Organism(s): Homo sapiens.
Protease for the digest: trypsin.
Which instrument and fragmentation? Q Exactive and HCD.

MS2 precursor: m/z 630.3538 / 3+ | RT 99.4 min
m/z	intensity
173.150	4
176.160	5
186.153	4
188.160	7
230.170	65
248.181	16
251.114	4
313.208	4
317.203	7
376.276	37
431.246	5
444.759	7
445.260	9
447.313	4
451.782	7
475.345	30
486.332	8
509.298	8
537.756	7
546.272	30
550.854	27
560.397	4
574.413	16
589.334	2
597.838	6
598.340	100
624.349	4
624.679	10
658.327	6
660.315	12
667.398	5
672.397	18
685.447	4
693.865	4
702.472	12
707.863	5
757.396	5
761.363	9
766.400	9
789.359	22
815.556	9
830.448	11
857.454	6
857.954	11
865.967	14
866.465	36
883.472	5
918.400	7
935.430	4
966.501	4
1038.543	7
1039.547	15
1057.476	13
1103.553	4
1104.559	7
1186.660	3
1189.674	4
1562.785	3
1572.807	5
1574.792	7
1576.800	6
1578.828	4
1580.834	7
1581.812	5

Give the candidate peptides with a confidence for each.
[+229.1629]-SNDNEERLQVVK[+229.1629]
Probability: 0.99
Close rivals: -

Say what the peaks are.
230.170 -> tag ion, 317.203 -> b1, 376.276 -> y1, 431.246 -> b2, 475.345 -> y2, 486.332 -> y6++, 537.756 -> b7++, 546.272 -> b3, 550.854 -> y7++, 574.413 -> y3, 624.349 -> parent-H2O+++, 624.679 -> parent-NH3+++, 658.327 -> b9++, 660.315 -> b4, 672.397 -> y9++, 685.447 -> y4-NH3, 702.472 -> y4, 707.863 -> b10++, 757.396 -> b11++, 761.363 -> a5, 789.359 -> b5, 815.556 -> y5, 918.400 -> b6, 1057.476 -> b7-NH3